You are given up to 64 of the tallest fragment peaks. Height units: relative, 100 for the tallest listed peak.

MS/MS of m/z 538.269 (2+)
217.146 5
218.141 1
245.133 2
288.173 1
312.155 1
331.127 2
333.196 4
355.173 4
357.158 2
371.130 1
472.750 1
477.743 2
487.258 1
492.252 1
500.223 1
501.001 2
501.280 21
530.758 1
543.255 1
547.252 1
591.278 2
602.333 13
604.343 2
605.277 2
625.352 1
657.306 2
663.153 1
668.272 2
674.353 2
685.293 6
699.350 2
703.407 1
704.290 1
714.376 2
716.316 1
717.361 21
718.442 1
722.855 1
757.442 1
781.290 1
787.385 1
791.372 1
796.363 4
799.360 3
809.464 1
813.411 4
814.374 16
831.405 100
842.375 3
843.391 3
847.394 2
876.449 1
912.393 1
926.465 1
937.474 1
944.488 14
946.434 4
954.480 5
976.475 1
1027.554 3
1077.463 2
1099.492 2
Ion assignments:
831.405 → y7
717.361 → y6
501.280 → y4
814.374 → y7-NH3
944.488 → y8
602.333 → y5
333.196 → y2
699.350 → y6-H2O
331.127 → int NDT
245.133 → b2
912.393 → b8-NH3
472.750 → y8^2+
Ranked matches:
1. MINDTPAWK - very high, 99%
Modifications: none | Molecular formula: C48H74N12O14S | Monoisotopic mass: 1074.5168 Da | Bonds covered: 6 of 8 | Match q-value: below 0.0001 | Measured neutral mass: 1074.523 Da

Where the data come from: The biological material was derived from Phytophthora nicotianae. The sample was digested using trypsin. What were the spectra measured on? timsTOF Pro.